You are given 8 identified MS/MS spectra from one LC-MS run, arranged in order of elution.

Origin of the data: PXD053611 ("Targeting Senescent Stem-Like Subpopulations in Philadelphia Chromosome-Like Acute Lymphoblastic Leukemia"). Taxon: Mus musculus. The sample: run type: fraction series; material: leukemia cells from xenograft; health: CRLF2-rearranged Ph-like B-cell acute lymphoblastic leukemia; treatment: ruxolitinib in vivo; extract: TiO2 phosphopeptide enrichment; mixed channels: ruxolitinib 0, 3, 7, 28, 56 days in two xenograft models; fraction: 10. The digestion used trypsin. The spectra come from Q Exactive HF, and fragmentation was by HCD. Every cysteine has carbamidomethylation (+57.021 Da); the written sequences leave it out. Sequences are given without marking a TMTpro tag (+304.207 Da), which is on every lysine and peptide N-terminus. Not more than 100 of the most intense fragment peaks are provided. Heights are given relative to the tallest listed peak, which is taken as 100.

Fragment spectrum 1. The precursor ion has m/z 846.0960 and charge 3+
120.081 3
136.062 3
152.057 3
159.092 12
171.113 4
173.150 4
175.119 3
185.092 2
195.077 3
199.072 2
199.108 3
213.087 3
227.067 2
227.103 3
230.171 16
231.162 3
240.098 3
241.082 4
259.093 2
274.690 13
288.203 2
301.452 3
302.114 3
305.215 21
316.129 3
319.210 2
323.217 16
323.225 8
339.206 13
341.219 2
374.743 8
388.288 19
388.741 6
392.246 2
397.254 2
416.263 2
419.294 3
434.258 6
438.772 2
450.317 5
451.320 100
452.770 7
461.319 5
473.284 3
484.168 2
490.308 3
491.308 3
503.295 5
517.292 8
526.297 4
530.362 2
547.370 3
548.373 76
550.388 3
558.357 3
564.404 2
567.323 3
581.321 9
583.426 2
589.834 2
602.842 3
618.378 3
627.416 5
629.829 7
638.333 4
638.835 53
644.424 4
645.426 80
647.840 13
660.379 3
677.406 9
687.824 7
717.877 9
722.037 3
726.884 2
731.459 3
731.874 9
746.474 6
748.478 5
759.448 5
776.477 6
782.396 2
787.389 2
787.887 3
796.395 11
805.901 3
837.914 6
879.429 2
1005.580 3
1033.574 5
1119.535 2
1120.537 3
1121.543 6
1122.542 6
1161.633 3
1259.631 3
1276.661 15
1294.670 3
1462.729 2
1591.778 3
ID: RFS[Phospho]VQEQDWETTPPK (confidence 99%)
Modifications: phosphorylation on S3; Elemental formula: C98[13C]14H173N24[15N]4O36P; Calculated mass: 2535.2656 Da; Matched intensity: 66%; Organism: Mus musculus
Ions assigned:
451.320: y1+
548.373: y2+
274.690: y2++
645.426: y3+
323.217: y3++
746.474: y4+
461.319: b1+
231.162: b1++
687.824: b8++
530.362: y2-H2O+
627.416: y3-H2O+
677.406: b3-H3PO4+
339.206: b3-H3PO4++
776.477: b4-H3PO4+
388.741: b4-H3PO4++
452.770: b5-H3PO4++
1033.574: b6-H3PO4+
517.292: b6-H3PO4++
1161.633: b7-H3PO4+
581.321: b7-H3PO4++
1276.661: b8-H3PO4+
638.835: b8-H3PO4++
1462.729: b9-H3PO4+
731.874: b9-H3PO4++
1591.778: b10-H3PO4+
796.395: b10-H3PO4++
171.113: int(TP-CO)
199.108: int(TP)
302.114: int(DW)
316.129: int(WE)
120.081: immonium F
159.092: immonium W
305.215: intact tag

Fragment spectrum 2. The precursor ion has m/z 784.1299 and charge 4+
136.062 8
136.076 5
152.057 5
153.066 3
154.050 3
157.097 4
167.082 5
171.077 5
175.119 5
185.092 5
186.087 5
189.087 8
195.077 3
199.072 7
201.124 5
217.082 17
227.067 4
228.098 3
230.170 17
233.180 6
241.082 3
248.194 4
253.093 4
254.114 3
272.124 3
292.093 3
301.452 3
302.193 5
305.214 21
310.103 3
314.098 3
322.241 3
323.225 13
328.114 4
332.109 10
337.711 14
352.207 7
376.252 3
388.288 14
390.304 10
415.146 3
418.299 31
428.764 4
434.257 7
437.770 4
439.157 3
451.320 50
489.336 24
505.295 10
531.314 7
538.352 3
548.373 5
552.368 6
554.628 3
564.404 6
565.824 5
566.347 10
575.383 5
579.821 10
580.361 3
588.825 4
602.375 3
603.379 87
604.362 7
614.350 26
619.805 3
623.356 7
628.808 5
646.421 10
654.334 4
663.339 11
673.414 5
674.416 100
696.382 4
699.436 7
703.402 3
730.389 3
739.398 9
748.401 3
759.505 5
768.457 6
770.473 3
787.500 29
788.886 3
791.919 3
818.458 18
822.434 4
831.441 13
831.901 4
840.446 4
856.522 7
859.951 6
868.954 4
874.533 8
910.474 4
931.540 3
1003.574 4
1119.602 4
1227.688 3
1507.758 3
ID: LANALSEDT[Phospho]GPSSYPSHRS[Phospho]FTK (confidence 90%)
Modifications: phosphorylation on T9 and phosphorylation on S19; Elemental formula: C118[13C]14H209N31[15N]4O48P2; Calculated mass: 3132.4816 Da; Matched intensity: 60%; Organism: Mus musculus
Ions assigned:
451.320: y1+
552.368: y2+
699.436: y3+
418.299: b1+
489.336: b2+
603.379: b3+
674.416: b4+
787.500: b5+
874.533: b6+
1003.574: b7+
768.457: y4-H3PO4+
531.314: y6-H3PO4++
623.356: y8-H3PO4++
663.339: y8-H2O++
748.401: y10-H3PO4++
788.886: y10-NH3++
791.919: y11-H3PO4++
831.901: y11-H2O++
840.446: y12-H3PO4++
868.954: y13-H3PO4++
770.473: b5-NH3+
856.522: b6-H2O+
390.304: a1+
575.383: a3+
646.421: a4+
759.505: a5+
157.097: int(PS-CO)
167.082: int(PS-H2O)
185.092: int(PS)
186.087: int(AN)
189.087: int(SE-CO)
199.072: int(SE-H2O)
201.124: int(LS)
217.082: int(SE)
254.114: int(PSS-H2O)
272.124: int(PSS)
314.098: int(SED-H2O)
332.109: int(SED)
136.076: immonium Y
305.214: intact tag

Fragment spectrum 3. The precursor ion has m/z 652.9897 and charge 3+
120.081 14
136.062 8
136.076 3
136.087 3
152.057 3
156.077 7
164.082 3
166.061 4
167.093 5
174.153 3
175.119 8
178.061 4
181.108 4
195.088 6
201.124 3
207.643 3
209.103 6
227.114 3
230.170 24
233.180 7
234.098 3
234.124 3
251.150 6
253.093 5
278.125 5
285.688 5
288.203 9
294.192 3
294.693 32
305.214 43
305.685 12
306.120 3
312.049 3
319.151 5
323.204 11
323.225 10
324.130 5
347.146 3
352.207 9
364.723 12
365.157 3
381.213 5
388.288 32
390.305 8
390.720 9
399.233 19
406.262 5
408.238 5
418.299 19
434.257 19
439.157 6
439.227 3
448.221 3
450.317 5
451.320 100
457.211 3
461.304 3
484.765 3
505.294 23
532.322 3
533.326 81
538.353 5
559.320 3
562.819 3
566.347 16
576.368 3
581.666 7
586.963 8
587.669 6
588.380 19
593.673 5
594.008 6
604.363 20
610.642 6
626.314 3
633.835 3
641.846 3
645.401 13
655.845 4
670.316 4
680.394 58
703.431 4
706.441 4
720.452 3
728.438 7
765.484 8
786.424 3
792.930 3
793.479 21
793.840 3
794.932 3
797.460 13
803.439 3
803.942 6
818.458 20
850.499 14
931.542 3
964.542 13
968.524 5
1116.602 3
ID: LDFIGNS[Phospho]T[Phospho]GHK (confidence 99%)
Modifications: phosphorylation on S7 and phosphorylation on T8; Elemental formula: C68[13C]14H133N17[15N]4O29P2; Calculated mass: 1955.9404 Da; Matched intensity: 48%; Organism: Mus musculus
Ions assigned:
451.320: y1+
588.380: y2+
294.693: y2++
645.401: y3+
323.204: y3++
418.299: b1+
533.326: b2+
680.394: b3+
793.479: b4+
850.499: b5+
964.542: b6+
728.438: y4-H3PO4+
364.723: y4-H3PO4++
448.221: y5-H3PO4++
390.305: a1+
765.484: a4+
167.093: int(GH-CO)
195.088: int(GH)
120.081: immonium F
305.214: intact tag

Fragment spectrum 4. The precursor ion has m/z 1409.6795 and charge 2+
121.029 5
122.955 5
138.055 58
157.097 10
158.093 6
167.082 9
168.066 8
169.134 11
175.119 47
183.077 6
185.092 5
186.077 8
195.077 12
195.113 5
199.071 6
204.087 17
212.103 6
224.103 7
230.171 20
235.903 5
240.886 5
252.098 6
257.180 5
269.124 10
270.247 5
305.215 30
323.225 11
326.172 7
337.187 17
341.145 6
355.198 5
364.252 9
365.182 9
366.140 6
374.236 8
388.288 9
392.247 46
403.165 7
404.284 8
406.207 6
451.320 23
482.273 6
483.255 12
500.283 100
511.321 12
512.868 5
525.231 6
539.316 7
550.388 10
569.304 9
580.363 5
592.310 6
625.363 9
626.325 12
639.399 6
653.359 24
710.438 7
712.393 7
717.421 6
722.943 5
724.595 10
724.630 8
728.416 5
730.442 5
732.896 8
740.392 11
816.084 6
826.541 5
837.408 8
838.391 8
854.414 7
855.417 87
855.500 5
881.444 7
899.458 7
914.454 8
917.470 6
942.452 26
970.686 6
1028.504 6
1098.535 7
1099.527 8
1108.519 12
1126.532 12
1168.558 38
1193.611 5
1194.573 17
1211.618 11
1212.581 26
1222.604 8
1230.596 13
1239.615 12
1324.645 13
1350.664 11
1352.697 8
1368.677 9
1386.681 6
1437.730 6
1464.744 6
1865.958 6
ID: SFNSDSPSIIGVPSETQTS[Phospho]PVER (confidence 95%)
Modifications: phosphorylation on S19; Elemental formula: C111[13C]7H190N29[15N]2O46P; Calculated mass: 2817.3394 Da; Matched intensity: 51%; Organism: Mus musculus
Ions assigned:
175.119: y1+
500.283: y4+
392.247: b1+
539.316: b2+
653.359: b3+
740.392: b4+
855.417: b5+
942.452: b6+
1126.532: b8+
1239.615: b9+
1352.697: b10+
158.093: y1-NH3+
482.273: y4-H2O+
483.255: y4-NH3+
569.304: y5-H3PO4+
899.458: y8-H3PO4+
1028.504: y9-H3PO4+
1212.581: y11-H3PO4+
1368.677: y13-H3PO4+
1865.958: y18-H3PO4+
837.408: b5-H2O+
838.391: b5-NH3+
1108.519: b8-H2O+
364.252: a1+
511.321: a2+
625.363: a3+
712.393: a4+
914.454: a6+
1098.535: a8+
1211.618: a9+
157.097: int(GV)
167.082: int(SP-H2O)
185.092: int(SP)
326.172: int(PVE)
305.215: intact tag

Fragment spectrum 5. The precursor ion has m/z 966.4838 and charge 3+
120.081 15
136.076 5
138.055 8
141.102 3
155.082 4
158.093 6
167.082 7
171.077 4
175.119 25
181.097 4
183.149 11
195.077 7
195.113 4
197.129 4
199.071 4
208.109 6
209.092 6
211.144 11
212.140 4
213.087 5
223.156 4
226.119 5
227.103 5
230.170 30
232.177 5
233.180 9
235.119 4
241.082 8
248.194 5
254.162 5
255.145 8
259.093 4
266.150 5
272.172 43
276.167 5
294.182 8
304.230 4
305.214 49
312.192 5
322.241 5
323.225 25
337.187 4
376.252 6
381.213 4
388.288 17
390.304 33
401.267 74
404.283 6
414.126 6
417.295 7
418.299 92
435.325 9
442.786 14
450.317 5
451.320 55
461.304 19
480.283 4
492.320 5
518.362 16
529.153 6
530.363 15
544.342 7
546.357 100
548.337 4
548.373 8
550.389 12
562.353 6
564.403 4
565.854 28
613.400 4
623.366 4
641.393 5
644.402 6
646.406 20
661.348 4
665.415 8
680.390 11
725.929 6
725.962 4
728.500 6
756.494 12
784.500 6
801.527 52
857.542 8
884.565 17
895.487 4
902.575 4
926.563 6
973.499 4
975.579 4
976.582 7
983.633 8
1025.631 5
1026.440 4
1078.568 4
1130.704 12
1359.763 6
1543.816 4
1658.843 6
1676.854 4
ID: LQPLTS[Phospho]VDSDNDFVT[Phospho]PKPR (confidence 85%); alternatively LQPLTSVDS[Phospho]DNDFVT[Phospho]PKPR (confidence 10%)
The peaks do not settle the modification site.
Modifications: phosphorylation on S6 and phosphorylation on T15; Elemental formula: C109[13C]14H201N27[15N]4O44P2; Calculated mass: 2896.4270 Da; Matched intensity: 60%; Organism: Mus musculus
Ions assigned (top candidate):
175.119: y1+
272.172: y2+
801.527: y4+
401.267: y4++
418.299: b1+
546.357: b2+
756.494: b4+
857.542: b5+
158.093: y1-NH3+
254.162: y2-H2O+
255.145: y2-NH3+
784.500: y4-NH3+
884.565: y5-H3PO4+
442.786: y5-H3PO4++
983.633: y6-H3PO4+
492.320: y6-H3PO4++
1130.704: y7-H3PO4+
565.854: y7-H3PO4++
623.366: y8-H3PO4++
1359.763: y9-H3PO4+
680.390: y9-H3PO4++
1676.854: y12-H3PO4+
926.563: b6-H3PO4+
1025.631: b7-H3PO4+
390.304: a1+
518.362: a2+
728.500: a4+
183.149: int(PL-CO)
211.144: int(PL)
226.119: int(QP)
294.182: int(PLT-H2O)
312.192: int(PLT)
530.363: int(PK)
120.081: immonium F
305.214: intact tag

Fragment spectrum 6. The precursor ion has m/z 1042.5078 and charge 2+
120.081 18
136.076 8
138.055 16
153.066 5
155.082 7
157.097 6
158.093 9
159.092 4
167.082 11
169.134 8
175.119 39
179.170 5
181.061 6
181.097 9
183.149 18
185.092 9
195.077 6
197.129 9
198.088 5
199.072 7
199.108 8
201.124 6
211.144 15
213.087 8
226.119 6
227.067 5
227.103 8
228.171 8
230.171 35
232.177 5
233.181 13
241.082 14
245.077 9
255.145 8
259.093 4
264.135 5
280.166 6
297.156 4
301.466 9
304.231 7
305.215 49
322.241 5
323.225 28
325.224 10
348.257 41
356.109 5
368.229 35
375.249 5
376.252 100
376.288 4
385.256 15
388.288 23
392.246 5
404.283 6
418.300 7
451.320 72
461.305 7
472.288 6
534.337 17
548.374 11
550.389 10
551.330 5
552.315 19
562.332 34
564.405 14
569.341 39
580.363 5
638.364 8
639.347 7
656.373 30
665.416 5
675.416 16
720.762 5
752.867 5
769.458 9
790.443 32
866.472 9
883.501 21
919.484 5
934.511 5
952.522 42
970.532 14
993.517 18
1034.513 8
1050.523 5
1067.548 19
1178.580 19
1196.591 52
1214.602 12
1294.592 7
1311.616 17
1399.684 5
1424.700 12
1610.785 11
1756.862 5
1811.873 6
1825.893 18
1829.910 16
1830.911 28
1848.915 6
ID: AWLDEDS[Phospho]NLSPSPLR (confidence 99%)
Modifications: phosphorylation on S7; Elemental formula: C82[13C]7H140N21[15N]2O32P; Calculated mass: 2082.9948 Da; Matched intensity: 56%; Organism: Mus musculus
Ions assigned:
175.119: y1+
385.256: y3+
472.288: y4+
569.341: y5+
656.373: y6+
769.458: y7+
883.501: y8+
376.252: b1+
562.332: b2+
675.416: b3+
790.443: b4+
919.484: b5+
1034.513: b6+
158.093: y1-NH3+
368.229: y3-NH3+
551.330: y5-H2O+
552.315: y5-NH3+
638.364: y6-H2O+
639.347: y6-NH3+
866.472: y8-NH3+
952.522: y9-H3PO4+
1067.548: y10-H3PO4+
1196.591: y11-H3PO4+
1311.616: y12-H3PO4+
1424.700: y13-H3PO4+
1610.785: y14-H3PO4+
348.257: a1+
534.337: a2+
993.517: precursor-H3PO4++
157.097: int(SP-CO)
167.082: int(SP-H2O)
183.149: int(PL-CO)
185.092: int(SP)
201.124: int(LS)
211.144: int(PL)
227.067: int(DE-H2O)
245.077: int(DE)
159.092: immonium W
305.215: intact tag

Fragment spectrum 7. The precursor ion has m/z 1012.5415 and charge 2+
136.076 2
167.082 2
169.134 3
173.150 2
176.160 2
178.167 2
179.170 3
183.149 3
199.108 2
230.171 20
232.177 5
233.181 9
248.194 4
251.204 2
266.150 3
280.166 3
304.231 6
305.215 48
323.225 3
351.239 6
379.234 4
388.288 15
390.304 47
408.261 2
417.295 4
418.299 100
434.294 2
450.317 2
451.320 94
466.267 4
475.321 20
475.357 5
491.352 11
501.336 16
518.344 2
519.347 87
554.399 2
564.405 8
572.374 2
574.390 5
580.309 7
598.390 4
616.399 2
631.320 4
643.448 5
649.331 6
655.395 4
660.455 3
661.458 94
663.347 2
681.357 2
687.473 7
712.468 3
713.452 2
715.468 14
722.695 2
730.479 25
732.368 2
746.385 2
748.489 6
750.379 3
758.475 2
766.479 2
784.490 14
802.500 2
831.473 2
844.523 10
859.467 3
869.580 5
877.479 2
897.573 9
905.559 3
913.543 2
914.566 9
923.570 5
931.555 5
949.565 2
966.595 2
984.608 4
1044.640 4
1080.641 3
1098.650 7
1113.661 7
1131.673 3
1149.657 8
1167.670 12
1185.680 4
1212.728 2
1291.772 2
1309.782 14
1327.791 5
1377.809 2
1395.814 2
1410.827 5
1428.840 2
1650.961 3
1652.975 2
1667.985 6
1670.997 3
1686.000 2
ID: LTPVS[Phospho]LSNS[Phospho]PIK (confidence 98%)
Modifications: phosphorylation on S5 and phosphorylation on S9; Elemental formula: C72[13C]14H150N16[15N]4O30P2; Calculated mass: 2023.0653 Da; Matched intensity: 66%; Organism: Mus musculus
Ions assigned:
451.320: y1+
564.405: y2+
661.458: y3+
418.299: b1+
519.347: b2+
616.399: b3+
715.468: b4+
434.294: y1-NH3+
643.448: y3-H2O+
730.479: y4-H3PO4+
844.523: y5-H3PO4+
931.555: y6-H3PO4+
1044.640: y7-H3PO4+
501.336: b2-H2O+
598.390: b3-H2O+
784.490: b5-H3PO4+
897.573: b6-H3PO4+
984.608: b7-H3PO4+
1098.650: b8-H3PO4+
390.304: a1+
491.352: a2+
687.473: a4+
199.108: int(TP)
305.215: intact tag

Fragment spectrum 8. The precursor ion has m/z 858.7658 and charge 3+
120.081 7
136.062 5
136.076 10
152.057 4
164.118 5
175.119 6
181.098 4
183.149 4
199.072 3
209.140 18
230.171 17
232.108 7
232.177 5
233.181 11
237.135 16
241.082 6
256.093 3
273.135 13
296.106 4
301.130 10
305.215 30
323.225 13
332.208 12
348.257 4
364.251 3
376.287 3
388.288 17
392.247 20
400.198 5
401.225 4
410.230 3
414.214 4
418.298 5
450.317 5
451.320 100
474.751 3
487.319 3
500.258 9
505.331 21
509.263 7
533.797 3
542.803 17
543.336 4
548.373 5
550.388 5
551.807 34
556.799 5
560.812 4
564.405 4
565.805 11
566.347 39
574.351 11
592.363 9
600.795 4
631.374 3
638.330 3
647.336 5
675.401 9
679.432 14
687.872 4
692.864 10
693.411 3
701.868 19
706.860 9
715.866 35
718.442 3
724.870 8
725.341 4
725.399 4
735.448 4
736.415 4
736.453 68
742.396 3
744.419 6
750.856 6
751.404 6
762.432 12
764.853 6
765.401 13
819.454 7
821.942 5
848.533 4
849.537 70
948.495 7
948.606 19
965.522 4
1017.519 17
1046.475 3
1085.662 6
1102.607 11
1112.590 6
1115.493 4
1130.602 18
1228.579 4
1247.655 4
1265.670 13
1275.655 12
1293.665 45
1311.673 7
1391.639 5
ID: SLSTS[Phospho]GES[Phospho]LYHVLGLDK (confidence 85%); alternatively SLSTS[Phospho]GESLY[Phospho]HVLGLDK (confidence 5%)
The peaks do not settle the modification site.
Modifications: phosphorylation on S5 and phosphorylation on S8; Elemental formula: C95[13C]14H180N22[15N]4O40P2; Calculated mass: 2573.2676 Da; Matched intensity: 50%; Organism: Mus musculus
Ions assigned (top candidate):
451.320: y1+
566.347: y2+
679.432: y3+
736.453: y4+
849.537: y5+
948.606: y6+
1085.662: y7+
543.336: y7++
392.247: b1+
505.331: b2+
592.363: b3+
693.411: b4+
1046.475: b7+
718.442: y4-H2O+
487.319: b2-H2O+
574.351: b3-H2O+
675.401: b4-H2O+
762.432: b5-H3PO4+
819.454: b6-H3PO4+
948.495: b7-H3PO4+
1115.493: b8-H3PO4+
1228.579: b9-H3PO4+
1391.639: b10-H3PO4+
764.853: b11-H3PO4++
364.251: a1+
209.140: int(HV-CO)
237.135: int(HV)
273.135: int(YH-CO)
301.130: int(YH)
400.198: int(YHV)
414.214: int(LYH)
136.076: immonium Y
305.215: intact tag